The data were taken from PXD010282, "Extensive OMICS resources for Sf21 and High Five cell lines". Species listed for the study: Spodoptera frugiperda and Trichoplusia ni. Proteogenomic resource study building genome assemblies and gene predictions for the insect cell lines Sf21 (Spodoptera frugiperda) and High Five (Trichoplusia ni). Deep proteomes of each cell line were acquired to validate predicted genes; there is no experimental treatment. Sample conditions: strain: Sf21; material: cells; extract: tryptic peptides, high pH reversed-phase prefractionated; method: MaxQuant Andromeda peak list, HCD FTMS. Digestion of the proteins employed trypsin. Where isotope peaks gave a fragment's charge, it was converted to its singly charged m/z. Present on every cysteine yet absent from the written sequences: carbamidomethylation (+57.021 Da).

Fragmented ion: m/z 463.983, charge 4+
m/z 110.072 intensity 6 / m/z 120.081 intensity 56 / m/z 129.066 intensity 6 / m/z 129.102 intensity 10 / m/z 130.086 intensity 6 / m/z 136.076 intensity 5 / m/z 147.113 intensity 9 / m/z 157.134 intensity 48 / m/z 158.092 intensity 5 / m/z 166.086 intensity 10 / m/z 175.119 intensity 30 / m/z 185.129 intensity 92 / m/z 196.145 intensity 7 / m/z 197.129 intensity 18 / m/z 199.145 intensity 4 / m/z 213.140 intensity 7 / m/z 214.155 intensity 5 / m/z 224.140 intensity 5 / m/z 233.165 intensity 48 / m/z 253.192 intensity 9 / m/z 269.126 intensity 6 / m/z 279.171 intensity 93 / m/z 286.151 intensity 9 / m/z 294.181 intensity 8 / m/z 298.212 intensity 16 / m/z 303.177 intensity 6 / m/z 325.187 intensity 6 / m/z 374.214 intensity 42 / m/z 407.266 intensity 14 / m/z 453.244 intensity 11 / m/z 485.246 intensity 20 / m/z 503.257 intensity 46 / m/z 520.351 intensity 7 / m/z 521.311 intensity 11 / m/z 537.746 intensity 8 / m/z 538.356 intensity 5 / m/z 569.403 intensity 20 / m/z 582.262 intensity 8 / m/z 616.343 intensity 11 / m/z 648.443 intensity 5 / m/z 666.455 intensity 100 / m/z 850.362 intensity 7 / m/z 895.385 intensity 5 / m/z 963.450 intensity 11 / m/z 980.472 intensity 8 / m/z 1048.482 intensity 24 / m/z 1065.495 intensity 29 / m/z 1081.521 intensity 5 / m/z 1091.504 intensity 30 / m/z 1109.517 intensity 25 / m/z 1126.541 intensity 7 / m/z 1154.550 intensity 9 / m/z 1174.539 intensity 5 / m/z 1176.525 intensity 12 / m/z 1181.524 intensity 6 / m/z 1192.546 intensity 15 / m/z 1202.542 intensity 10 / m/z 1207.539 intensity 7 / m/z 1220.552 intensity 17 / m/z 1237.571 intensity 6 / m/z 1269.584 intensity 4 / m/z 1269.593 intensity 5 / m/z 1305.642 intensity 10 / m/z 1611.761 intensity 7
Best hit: QLTQIDGTLTQIEAQR + a calcium ion in place of two protons (+37.947 Da) (site open)
Assignment confidence: probable
Close rivals: n/a
Fragment matches:
y(4)	503.257
y(3)	374.214
b(10)-H2O	1091.504
y(1)	175.119
b(10)	1109.517
y(4)-H2O	485.246
b(11)-NH3	1220.552
y(5)	616.343
b(4)-H2O	453.244
y(2)-NH3	286.151
y(14)	1611.761
y(2)	303.177
b(11)	1237.571
b(3)-H2O	325.187
a(10)	1081.521
y(1)-NH3	158.092
b(2)-H2O	224.140
b(8)	895.385
a(2)	214.155
y(11)	1269.584